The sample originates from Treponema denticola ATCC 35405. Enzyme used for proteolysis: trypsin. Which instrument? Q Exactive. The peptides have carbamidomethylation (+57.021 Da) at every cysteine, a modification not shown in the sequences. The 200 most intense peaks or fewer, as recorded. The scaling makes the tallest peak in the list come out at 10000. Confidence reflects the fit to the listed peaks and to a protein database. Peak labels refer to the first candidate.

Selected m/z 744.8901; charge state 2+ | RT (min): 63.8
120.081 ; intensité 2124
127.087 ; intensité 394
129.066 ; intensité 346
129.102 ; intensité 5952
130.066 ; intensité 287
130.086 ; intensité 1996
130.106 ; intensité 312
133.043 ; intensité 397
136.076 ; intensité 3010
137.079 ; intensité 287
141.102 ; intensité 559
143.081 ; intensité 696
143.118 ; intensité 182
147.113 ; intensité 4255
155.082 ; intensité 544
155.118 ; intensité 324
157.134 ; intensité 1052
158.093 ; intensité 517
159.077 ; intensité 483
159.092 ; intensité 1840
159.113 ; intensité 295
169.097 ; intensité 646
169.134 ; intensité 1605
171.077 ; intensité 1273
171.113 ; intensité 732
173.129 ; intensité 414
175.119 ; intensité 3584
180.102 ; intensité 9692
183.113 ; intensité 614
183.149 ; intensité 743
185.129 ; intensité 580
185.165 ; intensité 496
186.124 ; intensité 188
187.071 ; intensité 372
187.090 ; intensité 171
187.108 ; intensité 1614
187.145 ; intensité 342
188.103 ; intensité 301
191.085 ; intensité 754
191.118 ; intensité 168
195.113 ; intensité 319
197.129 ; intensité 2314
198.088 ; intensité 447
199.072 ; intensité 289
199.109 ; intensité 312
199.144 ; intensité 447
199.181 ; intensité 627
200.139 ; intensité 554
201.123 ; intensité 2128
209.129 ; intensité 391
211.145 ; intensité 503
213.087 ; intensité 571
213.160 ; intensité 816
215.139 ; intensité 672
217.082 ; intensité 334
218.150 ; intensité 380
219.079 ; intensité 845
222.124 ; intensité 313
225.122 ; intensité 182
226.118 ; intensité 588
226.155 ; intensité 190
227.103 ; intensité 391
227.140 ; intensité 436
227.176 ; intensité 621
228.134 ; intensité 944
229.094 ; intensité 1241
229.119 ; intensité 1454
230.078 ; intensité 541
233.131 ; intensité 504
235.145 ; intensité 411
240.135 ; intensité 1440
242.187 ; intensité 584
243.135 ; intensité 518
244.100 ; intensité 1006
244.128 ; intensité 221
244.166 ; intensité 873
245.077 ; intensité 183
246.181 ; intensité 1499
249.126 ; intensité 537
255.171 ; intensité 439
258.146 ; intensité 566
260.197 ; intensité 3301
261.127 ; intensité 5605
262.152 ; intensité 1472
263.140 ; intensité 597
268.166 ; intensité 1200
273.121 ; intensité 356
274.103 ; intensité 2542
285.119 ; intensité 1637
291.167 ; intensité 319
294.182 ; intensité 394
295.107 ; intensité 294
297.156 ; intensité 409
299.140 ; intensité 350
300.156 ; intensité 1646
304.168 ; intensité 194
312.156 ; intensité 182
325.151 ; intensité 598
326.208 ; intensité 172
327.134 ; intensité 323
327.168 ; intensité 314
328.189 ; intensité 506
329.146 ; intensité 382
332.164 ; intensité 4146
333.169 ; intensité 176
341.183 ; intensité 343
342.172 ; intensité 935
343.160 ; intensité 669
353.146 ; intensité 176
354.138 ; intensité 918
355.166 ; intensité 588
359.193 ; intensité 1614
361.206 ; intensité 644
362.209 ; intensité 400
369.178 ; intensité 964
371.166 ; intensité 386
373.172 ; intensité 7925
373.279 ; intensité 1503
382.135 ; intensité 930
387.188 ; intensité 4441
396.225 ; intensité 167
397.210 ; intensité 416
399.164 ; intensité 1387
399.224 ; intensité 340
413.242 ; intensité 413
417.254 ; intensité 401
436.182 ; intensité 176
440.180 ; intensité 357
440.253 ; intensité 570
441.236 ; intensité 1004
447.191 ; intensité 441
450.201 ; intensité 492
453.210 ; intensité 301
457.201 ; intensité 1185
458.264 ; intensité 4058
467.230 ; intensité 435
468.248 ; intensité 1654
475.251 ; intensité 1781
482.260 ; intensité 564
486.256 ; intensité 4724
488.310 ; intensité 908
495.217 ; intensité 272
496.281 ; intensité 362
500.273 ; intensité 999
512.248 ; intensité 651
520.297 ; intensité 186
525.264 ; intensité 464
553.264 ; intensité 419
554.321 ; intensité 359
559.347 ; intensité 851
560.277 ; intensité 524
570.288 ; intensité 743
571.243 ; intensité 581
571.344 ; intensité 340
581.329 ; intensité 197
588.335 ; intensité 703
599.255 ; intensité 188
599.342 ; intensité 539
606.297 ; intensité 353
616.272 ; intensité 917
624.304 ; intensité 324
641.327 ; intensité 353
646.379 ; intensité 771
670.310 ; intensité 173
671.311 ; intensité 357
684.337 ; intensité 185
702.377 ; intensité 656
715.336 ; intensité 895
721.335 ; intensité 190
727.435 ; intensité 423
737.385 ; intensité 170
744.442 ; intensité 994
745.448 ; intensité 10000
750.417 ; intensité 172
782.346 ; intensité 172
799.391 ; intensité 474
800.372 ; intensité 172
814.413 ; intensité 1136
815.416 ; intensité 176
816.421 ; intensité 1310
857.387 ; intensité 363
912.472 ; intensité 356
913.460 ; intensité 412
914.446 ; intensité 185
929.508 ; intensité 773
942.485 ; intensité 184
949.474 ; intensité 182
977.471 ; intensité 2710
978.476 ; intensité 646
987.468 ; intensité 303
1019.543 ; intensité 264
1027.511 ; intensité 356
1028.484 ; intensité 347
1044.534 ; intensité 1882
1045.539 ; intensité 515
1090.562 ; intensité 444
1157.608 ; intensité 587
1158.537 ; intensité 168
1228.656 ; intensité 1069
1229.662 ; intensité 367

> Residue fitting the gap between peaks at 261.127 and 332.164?
Delta = 71.037; match: alanine (A) (residue mass 71.037).

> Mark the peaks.
147.113 y1, 246.181 y2, 361.206 y3, 475.251 y4, 588.335 y5, 702.377 y6, 816.421 y7, 929.508 y8, 1044.534 y9, 1157.608 y10, 1228.656 y11, 261.127 b2, 332.164 b3, 560.277 b5, 129.102 y1-H2O, 130.086 y1-NH3, 799.391 y7-NH3, 912.472 y8-NH3, 1027.511 y9-NH3, 197.129 b2-CH4SO, 268.166 b3-CH4SO, 233.131 a2, 304.168 a3, 130.106 y1-H2O iso1, 333.169 b3 iso1, 1045.539 y9 iso1, 1229.662 y11 iso1

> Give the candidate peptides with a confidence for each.
LM[+15.9949]AIDINNINDVK (prob. 0.99)

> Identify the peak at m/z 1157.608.
Peak m/z 1157.608 -> y10: the last 10 residues (IDINNINDVK), charge 1+.